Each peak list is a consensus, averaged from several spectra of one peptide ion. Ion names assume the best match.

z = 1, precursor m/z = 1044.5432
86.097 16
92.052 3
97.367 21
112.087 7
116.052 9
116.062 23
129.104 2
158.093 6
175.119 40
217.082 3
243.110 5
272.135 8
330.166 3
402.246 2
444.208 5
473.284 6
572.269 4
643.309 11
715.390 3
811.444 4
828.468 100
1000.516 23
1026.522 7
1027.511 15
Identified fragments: 828.468 = y7, 175.119 = y1, 86.097 = immonium L/I, 1027.511 = p-NH3, 643.309 = b6, 112.087 = immonium R-NH3, 473.284 = y4, 444.208 = b4, 243.110 = internal-NQ, 811.444 = y7-NH3, 572.269 = b5, 330.166 = b3, 217.082 = b2, 715.390 = y6, 402.246 = y3
Call: TDINQALNR
Probability correct: 99%
Chemical formula: C42H73N15O16
Theoretical neutral mass: 1043.5360 Da
Share of listed intensity explained: 69%
Backbone bonds with an ion: 6 of 8
From protein: Chaperone protein ClpB (clpB, P63284)
Protein positions: 62-70
Order not fixed by the main ion series: T1-D2, L7-N8

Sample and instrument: The sample was sourced from Escherichia coli. Precursors were fragmented using HCD.